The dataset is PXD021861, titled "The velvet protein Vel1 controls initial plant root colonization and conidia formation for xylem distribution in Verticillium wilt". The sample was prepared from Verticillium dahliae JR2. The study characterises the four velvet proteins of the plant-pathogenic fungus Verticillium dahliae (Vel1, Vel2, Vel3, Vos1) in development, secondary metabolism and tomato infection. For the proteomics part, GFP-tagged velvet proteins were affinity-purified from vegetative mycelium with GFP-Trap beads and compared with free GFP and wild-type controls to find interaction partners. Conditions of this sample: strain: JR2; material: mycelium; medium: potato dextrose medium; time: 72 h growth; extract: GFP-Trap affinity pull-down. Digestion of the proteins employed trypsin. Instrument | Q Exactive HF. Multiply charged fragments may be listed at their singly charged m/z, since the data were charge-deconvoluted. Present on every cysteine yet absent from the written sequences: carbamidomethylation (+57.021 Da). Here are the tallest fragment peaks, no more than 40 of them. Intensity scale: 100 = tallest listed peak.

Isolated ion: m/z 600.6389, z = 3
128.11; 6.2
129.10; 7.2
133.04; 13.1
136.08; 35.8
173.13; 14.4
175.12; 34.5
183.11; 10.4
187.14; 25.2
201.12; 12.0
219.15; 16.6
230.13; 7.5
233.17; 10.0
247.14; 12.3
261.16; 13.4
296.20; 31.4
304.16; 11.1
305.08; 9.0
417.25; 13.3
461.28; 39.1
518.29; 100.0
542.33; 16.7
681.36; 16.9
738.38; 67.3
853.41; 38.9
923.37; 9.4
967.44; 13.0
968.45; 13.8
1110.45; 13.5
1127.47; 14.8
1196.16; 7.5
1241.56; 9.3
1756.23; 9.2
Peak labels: {"y1": 175.12, "y2": 304.16, "y3": 417.25, "y4": 518.29, "y5": 681.36, "y6": 738.38, "y7": 853.41, "y8": 967.44, "y9": 1127.47, "b2": 201.12, "b4": 461.28, "y9-NH3": 1110.45, "b2-H2O": 183.11, "b3-H2O": 296.20, "b5-H2O": 542.33, "a2": 173.13, "int. FV-CO": 219.15, "int. IF-CO": 233.17, "int. FV": 247.14, "int. IF": 261.16, "Imm-C(cam)": 133.04, "Imm-Y": 136.08, "y8 13C": 968.45}
Ranked matches: {"VTIFVICNDGYTIER": "99%"}
Modifications: only the fixed ones; Molecular formula: C80H126N20O25S; Precursor mass error: +1.4 ppm; Matched intensity: 86%; Backbone bonds with an ion: 11 of 14; Taxon: Verticillium dahliae; Neutral mass: 1798.895 Da